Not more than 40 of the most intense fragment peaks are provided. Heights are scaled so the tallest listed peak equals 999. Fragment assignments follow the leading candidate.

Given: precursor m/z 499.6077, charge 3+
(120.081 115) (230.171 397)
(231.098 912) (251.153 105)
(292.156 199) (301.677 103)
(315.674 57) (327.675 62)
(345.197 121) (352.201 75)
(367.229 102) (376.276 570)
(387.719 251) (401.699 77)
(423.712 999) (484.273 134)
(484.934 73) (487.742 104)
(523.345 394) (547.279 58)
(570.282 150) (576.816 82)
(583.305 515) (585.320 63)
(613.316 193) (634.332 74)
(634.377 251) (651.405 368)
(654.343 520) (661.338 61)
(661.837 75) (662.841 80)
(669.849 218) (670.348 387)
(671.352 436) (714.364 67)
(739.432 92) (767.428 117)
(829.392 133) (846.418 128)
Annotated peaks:
m/z 376.28: y1
m/z 523.35: y2
m/z 651.41: y3
m/z 576.82: y7^2
m/z 345.20: b1
m/z 251.15: b2^2
m/z 315.67: b3^2
m/z 846.42: b5
m/z 423.71: b5^2
m/z 487.74: b6^2
m/z 634.38: y3-NH3
m/z 484.27: b2-NH3
m/z 613.32: b3-NH3
m/z 714.36: b4-NH3
m/z 829.39: b5-NH3
m/z 231.10: internal-ET
m/z 120.08: imm F
m/z 230.17: cleaved tag
Best candidate: [+229.1629]-DRETDQFK[+229.1629] (firm, 99%)
Error: -1.6 ppm | Explained intensity: 58% | Cleavages seen: 6 of 7 | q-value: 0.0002

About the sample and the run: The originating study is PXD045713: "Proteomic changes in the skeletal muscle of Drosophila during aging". The specimen is from Drosophila melanogaster. Recorded for this sample: run type: fraction series; strain: w1118; material: thorax (skeletal muscle), male; mixed conditions: age 1 week and 8 weeks; fraction: 1. The peptides result from digestion with trypsin. MS/MS on Orbitrap Fusion, fragmentation by HCD.